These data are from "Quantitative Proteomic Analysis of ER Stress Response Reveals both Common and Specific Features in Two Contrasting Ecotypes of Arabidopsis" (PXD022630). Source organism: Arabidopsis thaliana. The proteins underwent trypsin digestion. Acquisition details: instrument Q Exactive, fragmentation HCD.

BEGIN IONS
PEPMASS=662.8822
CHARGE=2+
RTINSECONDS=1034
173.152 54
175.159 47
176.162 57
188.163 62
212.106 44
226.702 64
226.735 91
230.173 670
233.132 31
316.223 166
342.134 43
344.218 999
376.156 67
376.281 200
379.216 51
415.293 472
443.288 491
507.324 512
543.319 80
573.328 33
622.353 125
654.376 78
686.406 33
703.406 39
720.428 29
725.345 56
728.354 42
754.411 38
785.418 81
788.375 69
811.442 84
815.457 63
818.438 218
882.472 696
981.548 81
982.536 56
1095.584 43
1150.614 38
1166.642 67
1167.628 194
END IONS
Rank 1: [+229.1629]-NVPYDMK[+229.1629]
Confidence: 0.99
Error: +17.8 ppm
Share of listed intensity explained: 77%
Cleavages seen: 6 of 6
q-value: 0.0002
Measured neutral mass: 1323.750 Da
Order not shown by the fragments: none
Fragment assignments:
tag ion: 230.173
a1: 316.223
b1: 344.218
int. PYD: 376.156
y1: 376.281
a2: 415.293
b2: 443.288
y2: 507.324
y3: 622.353
b4: 703.406
y4: 785.418
b5: 818.438
y5: 882.472
y6: 981.548
y6 13C: 982.536